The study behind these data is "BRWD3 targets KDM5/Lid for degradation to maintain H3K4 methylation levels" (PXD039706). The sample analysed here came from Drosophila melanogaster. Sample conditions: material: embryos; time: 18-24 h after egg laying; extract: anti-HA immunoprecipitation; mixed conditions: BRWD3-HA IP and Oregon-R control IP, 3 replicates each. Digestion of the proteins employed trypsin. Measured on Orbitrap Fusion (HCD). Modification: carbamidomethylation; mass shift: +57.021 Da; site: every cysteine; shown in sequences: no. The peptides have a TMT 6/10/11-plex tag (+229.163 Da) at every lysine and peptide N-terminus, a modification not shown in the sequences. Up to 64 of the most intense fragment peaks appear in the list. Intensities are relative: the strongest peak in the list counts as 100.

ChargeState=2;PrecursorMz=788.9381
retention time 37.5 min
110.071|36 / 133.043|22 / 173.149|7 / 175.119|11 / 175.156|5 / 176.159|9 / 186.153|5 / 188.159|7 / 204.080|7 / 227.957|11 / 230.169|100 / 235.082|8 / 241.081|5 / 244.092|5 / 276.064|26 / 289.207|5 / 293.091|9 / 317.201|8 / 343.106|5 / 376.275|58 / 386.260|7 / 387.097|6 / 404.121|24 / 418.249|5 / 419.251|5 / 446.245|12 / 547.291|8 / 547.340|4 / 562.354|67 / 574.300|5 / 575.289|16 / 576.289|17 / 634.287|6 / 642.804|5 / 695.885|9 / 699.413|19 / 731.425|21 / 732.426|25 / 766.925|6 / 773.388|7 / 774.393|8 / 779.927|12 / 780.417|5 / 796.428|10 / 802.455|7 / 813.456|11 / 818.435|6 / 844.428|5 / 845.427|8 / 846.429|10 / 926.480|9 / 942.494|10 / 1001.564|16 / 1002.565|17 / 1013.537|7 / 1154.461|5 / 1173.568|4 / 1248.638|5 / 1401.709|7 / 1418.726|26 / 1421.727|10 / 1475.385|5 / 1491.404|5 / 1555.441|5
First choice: VGTGAETGGQNK
Estimated confidence: highly likely, 90%
Mods: only the fixed ones
Formula: C60[13C]8H115N17[15N]2O23
Theoretical neutral mass: 1575.8622 Da
Intensity explained: 25%
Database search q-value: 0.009
Species: Drosophila melanogaster
Residues the ladder does not order: T3-T7, G8-N11
Explained peaks:
- y1, 376.28
- y5, 732.43
- y11, 1248.64
- b2, 386.26
- prec-18^2+, 779.93
- prec-17^2+, 780.42
- whole tag, 230.17